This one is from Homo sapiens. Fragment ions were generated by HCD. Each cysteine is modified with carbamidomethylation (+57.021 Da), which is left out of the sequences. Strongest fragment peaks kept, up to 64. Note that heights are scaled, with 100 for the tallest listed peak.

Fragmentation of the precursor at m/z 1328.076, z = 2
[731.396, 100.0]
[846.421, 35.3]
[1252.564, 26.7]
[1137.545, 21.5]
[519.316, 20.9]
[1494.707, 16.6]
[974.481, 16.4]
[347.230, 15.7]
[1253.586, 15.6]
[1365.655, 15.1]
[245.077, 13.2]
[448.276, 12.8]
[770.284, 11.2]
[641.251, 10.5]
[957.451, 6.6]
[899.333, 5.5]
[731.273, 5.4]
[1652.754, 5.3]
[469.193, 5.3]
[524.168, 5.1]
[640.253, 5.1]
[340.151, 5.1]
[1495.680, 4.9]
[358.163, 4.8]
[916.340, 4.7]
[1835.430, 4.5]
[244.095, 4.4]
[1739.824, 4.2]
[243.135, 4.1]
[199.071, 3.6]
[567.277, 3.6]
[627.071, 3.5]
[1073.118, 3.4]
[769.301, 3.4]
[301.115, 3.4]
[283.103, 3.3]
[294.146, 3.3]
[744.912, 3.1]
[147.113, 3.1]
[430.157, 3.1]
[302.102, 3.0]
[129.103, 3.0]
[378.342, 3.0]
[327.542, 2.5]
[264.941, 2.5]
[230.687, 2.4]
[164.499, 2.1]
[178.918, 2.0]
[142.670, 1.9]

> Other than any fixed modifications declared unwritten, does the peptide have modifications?
No, there is none to report.

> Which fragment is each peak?
mz,ion
147.113,y1
347.230,y3
448.276,y4
519.316,y5
731.396,y7
846.421,y8
974.481,y9
1137.545,y10
1252.564,y11
1365.655,y12
1494.707,y13
1652.754,y15
245.077,b2
358.163,b3
129.103,y1-H2O
957.451,y9-NH3
340.151,b3-H2O
469.193,b4-H2O
640.253,b6-H2O
641.251,b6-NH3
769.301,b7-H2O
770.284,b7-NH3
899.333,b8-NH3
243.135,int(LE)
244.095,int(EN)
283.103,int(ENG-H2O)
301.115,int(ENG)
430.157,int(ENGE)

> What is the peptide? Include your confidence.
* EDLENGEESSAELDYQDPDATSLK - confident

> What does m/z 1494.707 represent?
m/z 1494.707 is y13: the last 13 residues (ELDYQDPDATSLK), charge 1+.

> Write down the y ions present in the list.
y1, y3, y4, y5, y7, y8, y9, y10, y11, y12, y13 and y15.

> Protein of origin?
Chromodomain-helicase-DNA-binding protein 1-like (CHD1L, Q86WJ1), residues 695 to 718.